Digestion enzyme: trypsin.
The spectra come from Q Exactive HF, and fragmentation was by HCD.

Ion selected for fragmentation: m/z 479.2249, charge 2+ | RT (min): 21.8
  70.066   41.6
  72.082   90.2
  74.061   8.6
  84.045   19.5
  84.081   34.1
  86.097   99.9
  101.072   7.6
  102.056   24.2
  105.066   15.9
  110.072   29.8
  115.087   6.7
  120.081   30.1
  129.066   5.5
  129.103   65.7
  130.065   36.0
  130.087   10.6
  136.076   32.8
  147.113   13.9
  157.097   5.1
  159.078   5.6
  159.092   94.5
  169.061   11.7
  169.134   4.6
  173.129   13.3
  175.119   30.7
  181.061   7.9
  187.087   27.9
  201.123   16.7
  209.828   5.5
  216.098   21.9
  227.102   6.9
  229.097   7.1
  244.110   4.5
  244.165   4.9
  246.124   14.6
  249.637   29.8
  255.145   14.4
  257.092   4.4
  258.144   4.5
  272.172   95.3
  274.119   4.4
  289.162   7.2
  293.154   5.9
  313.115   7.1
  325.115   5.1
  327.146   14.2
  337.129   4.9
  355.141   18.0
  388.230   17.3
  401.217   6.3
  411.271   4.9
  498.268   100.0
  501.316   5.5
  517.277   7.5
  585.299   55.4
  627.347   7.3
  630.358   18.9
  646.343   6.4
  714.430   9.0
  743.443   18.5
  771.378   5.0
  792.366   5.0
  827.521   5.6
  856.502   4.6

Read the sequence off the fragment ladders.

A precursor at m/z 479.2249 with charge 2+ means a neutral mass of 956.435 Da.

Series: y; read from: C-terminus; start: water plus a proton (19.018):
y1 175.119: +156.101 = R
y2 272.172: +97.053 = P
y3 401.217: +129.045 = E
y4 498.268: +97.051 = P
y5 585.299: +87.031 = S
y6 771.378: +186.079 = W
Gap between the last y ion and the whole peptide (MH+): 186.06 = tentatively W, or A + D, or E + G, order unknown

These steps get as far as <gap 186.06>WSPEPR, leaving the gaps open.

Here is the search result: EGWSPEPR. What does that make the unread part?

Gap 186.06 -> EG (186.064)
Whole peptide: calculated 956.435 Da, measured 956.435.

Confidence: 99%
Labelled peaks:
Imm-P 70.066
Imm-E-18 84.045
a1 102.056
a2 159.078
Imm-W 159.092
b2-18 169.061
y1 175.119
y4^2 249.637
y2-17 255.145
y2 272.172
y5^2 293.154
b3-18 355.141
y3 401.217
y4 498.268
y5 585.299
y6 771.378